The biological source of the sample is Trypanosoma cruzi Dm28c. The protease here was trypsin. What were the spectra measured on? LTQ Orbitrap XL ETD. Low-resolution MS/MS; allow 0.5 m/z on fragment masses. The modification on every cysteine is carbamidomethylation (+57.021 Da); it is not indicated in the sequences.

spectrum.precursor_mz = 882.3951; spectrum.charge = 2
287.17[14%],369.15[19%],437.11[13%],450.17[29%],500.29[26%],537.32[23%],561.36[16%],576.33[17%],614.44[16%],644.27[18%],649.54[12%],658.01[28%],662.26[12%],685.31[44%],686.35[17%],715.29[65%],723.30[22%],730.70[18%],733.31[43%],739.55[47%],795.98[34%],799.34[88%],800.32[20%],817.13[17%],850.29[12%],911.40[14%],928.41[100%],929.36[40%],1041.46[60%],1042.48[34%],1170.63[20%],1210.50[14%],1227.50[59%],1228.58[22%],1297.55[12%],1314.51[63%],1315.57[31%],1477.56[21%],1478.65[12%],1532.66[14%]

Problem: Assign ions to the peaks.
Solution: b2 = 287.17; y3 = 369.15; b3 = 450.17; y4 = 500.29; b4 = 537.32; b5-H2O = 576.33; y11++ = 614.44; y12++ = 658.01; y6 = 685.31; y6 M+1 = 686.35; b6 = 723.30; y13++ = 739.55; y14++ = 795.98; y7 = 799.34; y7 M+1 = 800.32; y8-NH3 = 911.40; y8 = 928.41; y8 M+1 = 929.36; y9 = 1041.46; y9 M+1 = 1042.48; y10 = 1170.63; y11-NH3 = 1210.50; y11 = 1227.50; y11 M+1 = 1228.58; y12-NH3 = 1297.55; y12 = 1314.51; y12 M+1 = 1315.57; y13 = 1477.56; y13 M+1 = 1478.65; b13 = 1532.66

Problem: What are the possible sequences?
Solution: (ac)-MIYSGEIENGQMHGR [0.99]

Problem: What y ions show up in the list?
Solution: y3, y4, y6, y7, y8, y9, y10, y11, y12, y13 and y14.

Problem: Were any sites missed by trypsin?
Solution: Missed sites: 0.